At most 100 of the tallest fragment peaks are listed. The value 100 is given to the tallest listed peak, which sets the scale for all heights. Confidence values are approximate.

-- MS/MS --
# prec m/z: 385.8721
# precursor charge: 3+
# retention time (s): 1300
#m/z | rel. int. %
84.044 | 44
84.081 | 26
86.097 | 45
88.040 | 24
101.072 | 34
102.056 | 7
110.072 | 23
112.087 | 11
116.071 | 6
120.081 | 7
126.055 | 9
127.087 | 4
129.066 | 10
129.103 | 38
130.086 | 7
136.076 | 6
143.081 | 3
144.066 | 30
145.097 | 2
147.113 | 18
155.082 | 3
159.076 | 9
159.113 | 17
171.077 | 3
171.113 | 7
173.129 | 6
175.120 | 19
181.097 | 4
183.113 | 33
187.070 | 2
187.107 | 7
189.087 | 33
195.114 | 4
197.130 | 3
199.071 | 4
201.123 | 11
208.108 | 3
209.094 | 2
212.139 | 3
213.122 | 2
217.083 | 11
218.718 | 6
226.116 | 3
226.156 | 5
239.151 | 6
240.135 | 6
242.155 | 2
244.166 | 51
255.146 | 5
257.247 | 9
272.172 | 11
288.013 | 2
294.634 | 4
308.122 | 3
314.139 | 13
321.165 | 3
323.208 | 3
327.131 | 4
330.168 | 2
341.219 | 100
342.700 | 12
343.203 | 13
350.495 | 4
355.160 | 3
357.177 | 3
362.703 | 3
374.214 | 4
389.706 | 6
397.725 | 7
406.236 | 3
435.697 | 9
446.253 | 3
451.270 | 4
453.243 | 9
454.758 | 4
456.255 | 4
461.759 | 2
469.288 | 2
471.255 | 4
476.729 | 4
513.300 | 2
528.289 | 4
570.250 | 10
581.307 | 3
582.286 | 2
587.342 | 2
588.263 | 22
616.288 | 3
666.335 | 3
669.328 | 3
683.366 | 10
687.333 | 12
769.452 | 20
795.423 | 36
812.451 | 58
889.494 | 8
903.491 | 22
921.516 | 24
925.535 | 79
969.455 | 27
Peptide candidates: {"DTQKDVQPPK": "very high"}
Modified residues: none | Chemical formula: C49H82N14O18 | Precursor error: +1.1 ppm | Protein: DNA-directed RNA polymerases I, II, and III subunit RPABC4 (POLR2K, P53803) | Location: 2-11 | Measured neutral mass: 1154.594 Da
Peak assignments: 147.113 = y1 +K, 244.166 = y2 +P, 341.219 = y3 +P, 171.113 = y3^2, 683.366 = y6 +DVQ, 406.236 = y7^2 +K, 217.083 = b2 +DT, 588.263 = b5 +QKD, 294.634 = b5^2, 687.333 = b6 +V, 129.103 = y1-H2O, 130.086 = y1-NH3, 226.156 = y2-H2O, 323.208 = y3-H2O, 451.270 = y4-H2O, 397.725 = y7-NH3^2, 921.516 = y8-H2O, 461.759 = y8-NH3^2, 199.071 = b2-H2O, 327.131 = b3-H2O, 570.250 = b5-H2O, 669.328 = b6-H2O, 88.040 = a1, 189.087 = a2, 471.255 = QKDV internal, 84.044 = imm(Q-NH3), 84.081 = imm(K-NH3), 101.072 = imm(Q)

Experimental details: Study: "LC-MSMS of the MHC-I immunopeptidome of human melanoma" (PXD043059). Sample organism: Homo sapiens. Sample details: extract: MHC class I immunoprecipitated peptides. The samples were not digested with a protease. Spectra were acquired on orbitrap.